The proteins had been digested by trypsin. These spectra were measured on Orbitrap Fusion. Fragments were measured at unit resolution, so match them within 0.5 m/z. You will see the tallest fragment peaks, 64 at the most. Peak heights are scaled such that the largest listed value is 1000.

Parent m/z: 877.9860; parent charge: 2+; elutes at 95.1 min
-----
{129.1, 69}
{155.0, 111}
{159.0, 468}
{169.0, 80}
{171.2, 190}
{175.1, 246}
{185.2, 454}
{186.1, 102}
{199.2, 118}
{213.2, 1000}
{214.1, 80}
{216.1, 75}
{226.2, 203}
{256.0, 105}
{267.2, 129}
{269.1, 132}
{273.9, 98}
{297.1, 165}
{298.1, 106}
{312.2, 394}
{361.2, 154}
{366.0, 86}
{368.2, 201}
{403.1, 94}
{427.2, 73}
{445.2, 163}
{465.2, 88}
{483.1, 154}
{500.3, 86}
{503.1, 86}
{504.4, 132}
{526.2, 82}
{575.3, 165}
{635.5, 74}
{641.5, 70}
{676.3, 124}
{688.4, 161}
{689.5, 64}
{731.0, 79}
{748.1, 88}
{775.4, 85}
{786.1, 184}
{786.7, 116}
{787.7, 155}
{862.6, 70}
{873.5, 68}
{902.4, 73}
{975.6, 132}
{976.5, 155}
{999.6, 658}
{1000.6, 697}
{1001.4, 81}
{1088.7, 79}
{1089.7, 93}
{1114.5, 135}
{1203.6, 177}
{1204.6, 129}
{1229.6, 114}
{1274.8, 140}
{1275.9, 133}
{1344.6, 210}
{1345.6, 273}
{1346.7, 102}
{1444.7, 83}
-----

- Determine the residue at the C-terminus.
  Arginine [R].

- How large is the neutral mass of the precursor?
  Subtract 1.00728 from the m/z and multiply the result by 2: 1753.957 Da.

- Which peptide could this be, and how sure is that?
  IAPGAAADLVTVSLDSVR, probability 99%

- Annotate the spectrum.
  175.1	y1
185.2	b2
361.2	y3
676.3	y6
775.4	y7
786.1	y16 2+
975.6	y9
1088.7	y10
1203.6	y11
1204.6	y11 13C
1274.8	y12
1275.9	y12 13C
1345.6	y13
1346.7	y13 13C

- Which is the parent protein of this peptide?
  Formiminoglutamate deiminase (hutF, A0QRN5), residues 369 to 386.